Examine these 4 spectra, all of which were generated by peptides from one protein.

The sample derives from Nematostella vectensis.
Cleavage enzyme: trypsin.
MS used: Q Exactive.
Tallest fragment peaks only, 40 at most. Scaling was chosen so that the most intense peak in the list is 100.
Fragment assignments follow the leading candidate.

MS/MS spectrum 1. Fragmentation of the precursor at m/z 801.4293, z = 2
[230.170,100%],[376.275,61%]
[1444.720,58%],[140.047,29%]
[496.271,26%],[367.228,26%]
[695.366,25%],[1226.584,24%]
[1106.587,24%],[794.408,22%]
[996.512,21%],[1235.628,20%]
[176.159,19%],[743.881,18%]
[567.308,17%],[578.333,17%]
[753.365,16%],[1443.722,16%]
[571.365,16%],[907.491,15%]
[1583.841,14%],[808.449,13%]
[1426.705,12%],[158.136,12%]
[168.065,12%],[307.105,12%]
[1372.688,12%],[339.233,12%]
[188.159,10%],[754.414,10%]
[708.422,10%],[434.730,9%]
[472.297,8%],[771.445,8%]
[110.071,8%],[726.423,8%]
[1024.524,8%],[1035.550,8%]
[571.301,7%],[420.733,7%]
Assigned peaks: H immonium = 110.071; cleaved tag = 230.170; a1 = 339.233; b1 = 367.228; y1 = 376.275; b2 = 496.271; b3 = 567.308; y3 = 578.333; b4 = 695.366; y5 = 794.408; b5 = 808.449; y6 = 907.491; b7 = 1024.524; y7 = 1035.550; y8 = 1106.587; b9 = 1226.584; y9 = 1235.628
ID: [+229.1629]-HEAQLSESDK[+229.1629]
ID confidence: 0.99

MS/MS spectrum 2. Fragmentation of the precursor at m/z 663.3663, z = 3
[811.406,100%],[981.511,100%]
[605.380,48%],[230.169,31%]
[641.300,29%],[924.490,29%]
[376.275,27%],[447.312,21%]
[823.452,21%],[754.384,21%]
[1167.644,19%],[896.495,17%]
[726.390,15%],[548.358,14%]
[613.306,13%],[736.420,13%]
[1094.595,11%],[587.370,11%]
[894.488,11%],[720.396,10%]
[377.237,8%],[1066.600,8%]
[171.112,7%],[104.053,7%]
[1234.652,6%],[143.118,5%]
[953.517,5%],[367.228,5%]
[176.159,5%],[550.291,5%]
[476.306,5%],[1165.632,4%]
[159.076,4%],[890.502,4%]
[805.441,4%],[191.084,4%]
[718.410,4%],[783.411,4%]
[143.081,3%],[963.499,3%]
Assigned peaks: M immonium = 104.053; internal LG-CO = 143.118; internal AS = 159.076; internal LG = 171.112; cleaved tag = 230.169; b1 = 367.228; y1 = 376.275; y2 = 447.312; y3 = 548.358; y4-H2O = 587.370; y4 = 605.380; a4 = 613.306; b4 = 641.300; y5-H2O = 718.410; a5 = 726.390; y5 = 736.420; b5 = 754.384; a6 = 783.411; y6-H2O = 805.441; b6 = 811.406; y6 = 823.452; y7 = 894.488; a7 = 896.495; b7 = 924.490; a8 = 953.517; b8-H2O = 963.499; b8 = 981.511; a9 = 1066.600; b9 = 1094.595; b10 = 1165.632; b11-H2O = 1234.652
ID: [+229.1629]-HGGC[+57.0215]LGLGLASMGTAK[+229.1629]
ID confidence: 0.99

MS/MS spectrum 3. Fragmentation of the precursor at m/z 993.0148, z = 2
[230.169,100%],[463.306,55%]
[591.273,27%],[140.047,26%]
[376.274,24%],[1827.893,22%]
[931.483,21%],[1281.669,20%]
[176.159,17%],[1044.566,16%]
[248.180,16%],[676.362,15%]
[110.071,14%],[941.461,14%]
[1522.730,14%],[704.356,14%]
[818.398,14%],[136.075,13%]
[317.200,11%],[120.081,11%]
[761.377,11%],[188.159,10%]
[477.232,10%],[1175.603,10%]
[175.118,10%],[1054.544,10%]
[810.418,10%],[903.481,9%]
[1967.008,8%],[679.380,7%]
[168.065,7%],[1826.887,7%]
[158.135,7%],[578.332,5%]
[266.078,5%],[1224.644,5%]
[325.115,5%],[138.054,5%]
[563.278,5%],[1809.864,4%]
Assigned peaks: cleaved tag = 230.169; b1 = 317.200; y1 = 376.274; y2 = 463.306; b2 = 477.232; a3 = 563.278; y3 = 578.332; b3 = 591.273; a4 = 676.362; y4 = 679.380; b4 = 704.356; b5 = 761.377; y5 = 810.418; b6 = 818.398; b7 = 931.483; y6 = 941.461; b8 = 1044.566; y7 = 1054.544; b9 = 1175.603; y9 = 1224.644; y10 = 1281.669; b12 = 1522.730
ID: [+229.1629]-SC[+57.0215]NIGGIIMMTDSK[+229.1629]
ID confidence: 0.99

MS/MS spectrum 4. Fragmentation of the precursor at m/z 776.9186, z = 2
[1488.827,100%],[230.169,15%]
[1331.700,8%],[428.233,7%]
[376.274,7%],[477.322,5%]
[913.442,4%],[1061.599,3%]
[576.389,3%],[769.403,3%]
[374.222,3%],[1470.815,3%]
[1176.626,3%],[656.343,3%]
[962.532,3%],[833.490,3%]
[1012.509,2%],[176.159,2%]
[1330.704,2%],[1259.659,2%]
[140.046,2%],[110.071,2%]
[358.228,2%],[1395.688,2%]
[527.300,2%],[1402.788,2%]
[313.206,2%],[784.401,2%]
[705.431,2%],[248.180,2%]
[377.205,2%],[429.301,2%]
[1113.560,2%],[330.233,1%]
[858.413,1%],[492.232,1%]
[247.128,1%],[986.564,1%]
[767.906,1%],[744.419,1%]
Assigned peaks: cleaved tag = 230.169; y1 = 376.274; b1 = 377.205; b2-CH4SO = 428.233; y2 = 477.322; b2 = 492.232; b3-CH4SO = 527.300; y3 = 576.389; b4-CH4SO = 656.343; y4 = 705.431; precursor-H2O^2+ = 767.906; b5-CH4SO = 784.401; y5 = 833.490; b6-CH4SO = 913.442; y6 = 962.532; b7-CH4SO = 1012.509; y7 = 1061.599; b8-CH4SO = 1113.560; y8 = 1176.626
ID: [+229.1629]-M[+15.9949]DVEQEVTK[+229.1629]
ID confidence: 0.99

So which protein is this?
26S proteasome non-ATPase regulatory subunit 1 (NEMVEDRAFT_v1g193603, A7SUA4).

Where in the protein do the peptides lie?
HEAQLSESDK (317-326), HGGCLGLGLASMGTAK (485-500), MDVEQEVTK (863-871), SCNIGGIIMMTDSK (949-962).

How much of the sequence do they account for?
Coverage 5% (49/1002 residues).